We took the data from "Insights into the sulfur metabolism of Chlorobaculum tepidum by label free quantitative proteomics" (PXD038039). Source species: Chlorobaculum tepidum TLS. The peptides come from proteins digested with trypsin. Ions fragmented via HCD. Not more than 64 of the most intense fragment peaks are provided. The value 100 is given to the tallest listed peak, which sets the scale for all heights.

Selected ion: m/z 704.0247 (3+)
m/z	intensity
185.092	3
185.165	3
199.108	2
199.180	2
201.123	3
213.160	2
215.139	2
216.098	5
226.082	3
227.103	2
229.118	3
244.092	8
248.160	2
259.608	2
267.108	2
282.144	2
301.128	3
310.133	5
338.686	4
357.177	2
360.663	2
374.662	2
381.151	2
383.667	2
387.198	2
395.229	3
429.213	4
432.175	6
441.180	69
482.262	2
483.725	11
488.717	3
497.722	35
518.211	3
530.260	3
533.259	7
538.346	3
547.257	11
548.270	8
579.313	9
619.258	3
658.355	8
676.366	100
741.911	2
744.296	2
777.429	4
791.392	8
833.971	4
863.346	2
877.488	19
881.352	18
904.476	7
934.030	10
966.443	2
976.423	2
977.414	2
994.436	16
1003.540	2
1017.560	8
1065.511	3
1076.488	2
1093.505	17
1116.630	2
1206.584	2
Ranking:
1. HENHTFDLVILDPPSFTK, probability 99%
Modifications: none | Precursor error: -0.4 ppm | Organism: Chlorobaculum tepidum | Neutral mass: 2109.052 Da | Residues the ladder does not order: H1-E2, T17-K18
Annotated peaks: 248.160 is y2, 395.229 is y3, 482.262 is y4, 579.313 is y5, 676.366 is y6, 338.686 is y6++, 791.392 is y7, 904.476 is y8, 1017.560 is y9, 1116.630 is y10, 267.108 is b2, 381.151 is b3, 518.211 is b4, 259.608 is b4++, 619.258 is b5, 310.133 is b5++, 383.667 is b6++, 881.352 is b7, 441.180 is b7++, 994.436 is b8, 497.722 is b8++, 1093.505 is b9, 547.257 is b9++, 1206.584 is b10, 658.355 is y6-H2O, 387.198 is y7-H2O++, 301.128 is b5-H2O++, 374.662 is b6-H2O++, 863.346 is b7-H2O, 432.175 is b7-H2O++, 976.423 is b8-H2O, 977.414 is b8-NH3, 488.717 is b8-H2O++, 1076.488 is b9-NH3, 966.443 is a8, 1065.511 is a9, 185.092 is int PS, 185.165 is int LV-CO, 201.123 is int DL-CO, 213.160 is int LV, 216.098 is int EN-CO, 226.082 is int EN-H2O, 229.118 is int DL, 244.092 is int EN, 282.144 is int PPS, 429.213 is int PPSF, 530.260 is int PPSFT